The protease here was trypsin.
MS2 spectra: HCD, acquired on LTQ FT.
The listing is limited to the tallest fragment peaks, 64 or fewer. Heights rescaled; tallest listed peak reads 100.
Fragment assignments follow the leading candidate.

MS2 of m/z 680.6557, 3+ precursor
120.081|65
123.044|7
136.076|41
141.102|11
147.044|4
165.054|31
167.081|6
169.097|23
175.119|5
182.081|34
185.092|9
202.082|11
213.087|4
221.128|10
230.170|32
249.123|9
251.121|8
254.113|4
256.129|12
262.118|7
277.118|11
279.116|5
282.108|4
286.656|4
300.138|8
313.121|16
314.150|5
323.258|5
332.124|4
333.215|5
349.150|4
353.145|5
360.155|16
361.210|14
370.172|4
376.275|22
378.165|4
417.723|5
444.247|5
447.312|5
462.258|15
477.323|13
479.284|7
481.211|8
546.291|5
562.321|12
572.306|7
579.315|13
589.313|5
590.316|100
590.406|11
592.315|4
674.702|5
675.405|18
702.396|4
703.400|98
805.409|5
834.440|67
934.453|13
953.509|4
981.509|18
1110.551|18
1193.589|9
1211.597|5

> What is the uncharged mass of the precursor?
2038.945 Da; that is (m/z − 1.00728) times 3.

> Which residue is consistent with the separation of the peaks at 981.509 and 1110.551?
The gap amounts to 129.042; the matching residue is glutamate (E) at residue mass 129.043.

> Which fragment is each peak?
182.081: y1
313.121: y2
481.211: y4
361.210: b1
462.258: b2
590.316: b3
703.400: b4
834.440: b5
981.509: b6
1110.551: b7
1211.597: b8
444.247: b2-H2O
572.306: b3-H2O
1193.589: b8-H2O
333.215: a1
562.321: a3
675.405: a4
953.509: a6
141.102: int. PA-CO
167.081: int. SP-H2O
169.097: int. PA
185.092: int. SP
202.082: int. NS
221.128: int. TF-CO
249.123: int. TF
251.121: int. MF-CO
256.129: int. SPA
262.118: int. FN
277.118: int. FE
279.116: int. MF
300.138: int. PAM
349.150: int. FNS
360.155: int. FET-H2O
370.172: int. NSPA
378.165: int. FET
120.081: immonium F
136.076: immonium Y
230.170: tag ion

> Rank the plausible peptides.
(tmt)-MTQIMFETFNSPAMY
Match confidence: 99%

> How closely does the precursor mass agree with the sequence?
The calculated m/z is 680.6541, so the error is +2.3 ppm.

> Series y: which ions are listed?
y1, y2 and y4.

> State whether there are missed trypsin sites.
The peptide contains none.